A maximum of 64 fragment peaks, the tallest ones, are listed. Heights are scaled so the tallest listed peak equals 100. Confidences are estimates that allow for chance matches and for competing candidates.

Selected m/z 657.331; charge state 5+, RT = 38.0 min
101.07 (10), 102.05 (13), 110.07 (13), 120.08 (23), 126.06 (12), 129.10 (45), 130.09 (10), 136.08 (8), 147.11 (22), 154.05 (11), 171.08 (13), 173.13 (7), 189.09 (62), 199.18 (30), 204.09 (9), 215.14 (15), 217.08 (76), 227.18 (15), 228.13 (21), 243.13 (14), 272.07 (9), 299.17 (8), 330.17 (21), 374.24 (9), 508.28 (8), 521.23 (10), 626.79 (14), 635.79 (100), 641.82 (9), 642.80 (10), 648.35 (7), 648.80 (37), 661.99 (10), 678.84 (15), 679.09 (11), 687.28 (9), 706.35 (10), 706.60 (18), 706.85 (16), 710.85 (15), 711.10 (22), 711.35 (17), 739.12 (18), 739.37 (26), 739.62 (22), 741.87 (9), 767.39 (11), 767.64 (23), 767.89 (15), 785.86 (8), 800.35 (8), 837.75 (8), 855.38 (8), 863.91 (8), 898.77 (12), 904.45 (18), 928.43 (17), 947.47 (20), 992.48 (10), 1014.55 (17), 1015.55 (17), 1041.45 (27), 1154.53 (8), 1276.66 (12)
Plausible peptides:
  SELLESLNKDAVKEEDSLHW[Dioxidation]QRPGDVQK: 35%
  another sequence or form: 65%
Observed mass: 3281.619 Da
Fragment ions:
101.07 10 immonium Q
102.05 13 immonium E
110.07 13 immonium H
120.08 23 ?
126.06 12 ?
129.10 45 y1-H2O
130.09 10 y1-NH3
136.08 8 ?
147.11 22 y1
154.05 11 ?
171.08 13 ?
173.13 7 ?
189.09 62 a2
199.18 30 ?
204.09 9 ?
215.14 15 ?
217.08 76 b2
227.18 15 ?
228.13 21 ?
243.13 14 ?
272.07 9 ?
299.17 8 ?
330.17 21 b3
374.24 9 y3
508.28 8 ?
521.23 10 ?
626.79 14 ?
635.79 100 ?
641.82 9 y10^2
642.80 10 ?
648.35 7 ?
648.80 37 ?
661.99 10 y16^3
678.84 15 ?
679.09 11 ?
687.28 9 ?
706.35 10 ?
706.60 18 ?
706.85 16 ?
710.85 15 ?
711.10 22 ?
711.35 17 ?
739.12 18 ?
739.37 26 ?
739.62 22 ?
741.87 9 y12^2
767.39 11 ?
767.64 23 ?
767.89 15 ?
785.86 8 ?
800.35 8 ?
837.75 8 y21^3
855.38 8 ?
863.91 8 y14^2
898.77 12 ?
904.45 18 y23^3
928.43 17 y15^2
947.47 20 y24^3
992.48 10 y16^2
1014.55 17 b9
1015.55 17 b9+i
1041.45 27 ?
1154.53 8 ?
1276.66 12 ?

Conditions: The sample was prepared from Mus musculus. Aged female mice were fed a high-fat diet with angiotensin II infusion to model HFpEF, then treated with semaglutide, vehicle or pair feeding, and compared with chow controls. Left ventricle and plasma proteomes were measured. The sample: material: blood plasma. Proteins were digested with trypsin. Peptides were fragmented with HCD.